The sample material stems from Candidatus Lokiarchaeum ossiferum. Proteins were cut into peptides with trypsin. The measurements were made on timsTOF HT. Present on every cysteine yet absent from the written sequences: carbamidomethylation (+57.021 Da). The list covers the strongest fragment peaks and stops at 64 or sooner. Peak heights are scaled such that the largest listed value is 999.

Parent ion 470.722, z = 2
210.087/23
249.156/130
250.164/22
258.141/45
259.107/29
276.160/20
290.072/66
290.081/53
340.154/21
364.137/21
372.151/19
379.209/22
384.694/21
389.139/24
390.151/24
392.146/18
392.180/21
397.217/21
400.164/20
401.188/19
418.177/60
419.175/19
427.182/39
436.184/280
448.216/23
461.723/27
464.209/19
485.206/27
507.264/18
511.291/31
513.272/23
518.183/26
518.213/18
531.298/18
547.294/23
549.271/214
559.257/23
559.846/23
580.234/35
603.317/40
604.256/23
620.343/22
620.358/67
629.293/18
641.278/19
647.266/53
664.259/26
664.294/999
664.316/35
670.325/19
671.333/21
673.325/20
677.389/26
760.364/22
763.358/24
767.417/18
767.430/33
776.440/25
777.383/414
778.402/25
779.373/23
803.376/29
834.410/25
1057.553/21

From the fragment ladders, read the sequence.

The precursor, m/z 470.722 with charge state 2+, has neutral mass 939.429 Da.

Reading from the C-terminal end, the y series starts at water plus a proton (19.018):
y2 276.160: +257.142 = perhaps E + K, or R + T (order unknown)
y3 436.184: +160.024 = C(+57.02)
y4 549.271: +113.087 = L/I
y5 664.294: +115.023 = D
y6 777.383: +113.089 = L/I
Remainder from the last y ion to MH+: 163.05 = Y

Reading, N- to C-terminus: YLDLC[257.142] (unresolved stretches are given as masses). Mass does not tell L from I, so L stands for either.

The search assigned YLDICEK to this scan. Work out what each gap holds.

257.142: EK, 257.138 by calculation
The whole peptide comes to 939.437 Da, against 939.429 measured.

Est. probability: 98%
Matched peaks:
249.156 → a2
258.141 → y2-H2O
276.160 → y2
290.081 → int CE
392.180 → b3
418.177 → y3-H2O
436.184 → y3
461.723 → parent-H2O^2
549.271 → y4
647.266 → y5-NH3
664.294 → y5
760.364 → y6-NH3
777.383 → y6